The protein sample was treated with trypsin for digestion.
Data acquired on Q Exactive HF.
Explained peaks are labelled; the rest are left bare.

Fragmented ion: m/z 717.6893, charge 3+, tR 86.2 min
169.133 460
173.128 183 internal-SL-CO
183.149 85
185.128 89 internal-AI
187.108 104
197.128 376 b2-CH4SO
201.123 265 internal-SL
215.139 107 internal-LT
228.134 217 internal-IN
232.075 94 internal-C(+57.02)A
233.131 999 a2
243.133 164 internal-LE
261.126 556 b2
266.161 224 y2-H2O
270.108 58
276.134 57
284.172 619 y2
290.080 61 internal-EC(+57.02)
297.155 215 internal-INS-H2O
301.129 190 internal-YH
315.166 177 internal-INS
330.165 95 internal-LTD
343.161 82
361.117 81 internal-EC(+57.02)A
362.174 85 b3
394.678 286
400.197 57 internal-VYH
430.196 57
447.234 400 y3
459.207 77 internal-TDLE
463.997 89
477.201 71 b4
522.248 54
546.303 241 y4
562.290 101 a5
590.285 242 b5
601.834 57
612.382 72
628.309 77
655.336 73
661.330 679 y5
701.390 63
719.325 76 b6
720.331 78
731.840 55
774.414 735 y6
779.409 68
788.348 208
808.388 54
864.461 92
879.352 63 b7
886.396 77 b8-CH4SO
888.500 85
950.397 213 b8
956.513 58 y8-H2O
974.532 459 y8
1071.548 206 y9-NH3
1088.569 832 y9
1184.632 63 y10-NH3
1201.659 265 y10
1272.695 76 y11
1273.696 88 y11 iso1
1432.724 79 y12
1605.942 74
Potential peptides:
1) M(+15.99)LTDLEC(+57.02)AINSLIDVYHK: firm
Mods: oxidation on M1 and carbamidomethylation on C7; Elemental formula: C93H151N23O31S2; Monoisotopic mass: 2150.0388 Da; Precursor mass error: +3.4 ppm; Intensity explained: 81%; Backbone bonds with an ion: 14 of 17; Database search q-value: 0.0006; Observed mass: 2150.046 Da; Order not fixed by the main ion series: M1-L2, S11-L12, H17-K18